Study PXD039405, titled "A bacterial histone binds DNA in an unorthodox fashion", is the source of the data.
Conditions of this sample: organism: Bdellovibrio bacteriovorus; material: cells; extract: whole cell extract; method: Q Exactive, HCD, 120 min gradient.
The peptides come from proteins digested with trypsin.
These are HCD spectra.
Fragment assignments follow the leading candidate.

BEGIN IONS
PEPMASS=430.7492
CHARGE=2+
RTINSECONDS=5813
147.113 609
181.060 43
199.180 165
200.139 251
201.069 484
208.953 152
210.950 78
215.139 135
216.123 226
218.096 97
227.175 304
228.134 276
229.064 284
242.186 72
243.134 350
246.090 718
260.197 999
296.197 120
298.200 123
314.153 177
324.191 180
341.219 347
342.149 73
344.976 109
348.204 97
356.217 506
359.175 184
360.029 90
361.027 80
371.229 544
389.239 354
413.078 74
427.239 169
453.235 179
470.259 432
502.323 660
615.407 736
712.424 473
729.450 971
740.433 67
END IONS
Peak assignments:
y1	147.113
y2	260.197
y3	389.239
y4	502.323
y5	615.407
y6	729.450
b2	246.090
b3	359.175
y2-18	242.186
y3-18	371.229
y6-17	712.424
b2-17	229.064
b3-17	342.149
a2	218.096
internal LL-28	199.180
internal NL-28	200.139
internal LE-28	215.139
internal LL	227.175
internal NL	228.134
internal LE	243.134
internal NLL	341.219
internal LLE	356.217
internal NLLE	470.259
Plausible peptides: {"MNLLEIK": 0.99}
Monoisotopic mass: 859.4837 Da; Error: +0.1 ppm; Explained intensity: 80%; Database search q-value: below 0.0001; Protein match: Fe-S cluster assembly ATPase SufC (B9G79_17380, A0A1Z3NCL9); Protein's organism: Bdellovibrio bacteriovorus; Order not fixed by the main ion series: none